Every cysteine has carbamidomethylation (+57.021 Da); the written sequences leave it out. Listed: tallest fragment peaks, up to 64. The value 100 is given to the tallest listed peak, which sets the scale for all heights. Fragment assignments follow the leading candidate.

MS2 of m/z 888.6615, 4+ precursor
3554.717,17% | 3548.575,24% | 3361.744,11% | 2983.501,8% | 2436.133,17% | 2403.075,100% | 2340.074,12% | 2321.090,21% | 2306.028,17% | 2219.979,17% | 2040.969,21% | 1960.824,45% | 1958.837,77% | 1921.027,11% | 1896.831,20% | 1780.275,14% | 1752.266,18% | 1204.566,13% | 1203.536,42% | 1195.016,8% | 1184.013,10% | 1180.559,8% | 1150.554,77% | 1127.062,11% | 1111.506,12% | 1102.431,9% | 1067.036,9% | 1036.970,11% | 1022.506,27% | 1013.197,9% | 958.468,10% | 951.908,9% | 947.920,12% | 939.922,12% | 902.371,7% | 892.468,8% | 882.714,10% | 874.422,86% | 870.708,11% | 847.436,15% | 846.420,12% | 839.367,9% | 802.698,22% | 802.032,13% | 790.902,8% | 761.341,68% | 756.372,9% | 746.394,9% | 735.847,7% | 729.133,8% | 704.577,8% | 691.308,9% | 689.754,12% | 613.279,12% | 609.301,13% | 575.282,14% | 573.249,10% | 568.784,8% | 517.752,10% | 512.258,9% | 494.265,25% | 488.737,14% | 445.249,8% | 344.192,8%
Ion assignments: 445.249 -> internal PSFL; 494.265 -> y4; 575.282 -> b9^2+; 609.301 -> y5; 691.308 -> y18^3+; 756.372 -> y6; 761.341 -> b6; 874.422 -> b7; 958.468 -> y8; 1958.837 -> y17; 2306.028 -> y20; 2403.075 -> y21
Peptide candidates:
1. FRCPEALFQPSFLGMESCGIHETTFN(+0.98)SIM(+15.99)K (90%)
Modified residues: deamidation on N26 and oxidation on M29; Formula: C156H235N39O48S4; Calculated monoisotopic mass: 3550.6030 Da; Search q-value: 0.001; Precursor neutral mass: 3550.617 Da

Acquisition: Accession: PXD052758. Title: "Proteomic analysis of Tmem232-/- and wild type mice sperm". In terms of species, the sample is from Mus musculus. Experimental condition: material: sperm from caudal epididymis; time: 8 weeks old; multiplexed genotypes: Tmem232 knockout and wild type. The proteins were cleaved with trypsin. Source instrument: timsTOF Pro. The software merged each recognised isotope cluster into one peak at charge 1.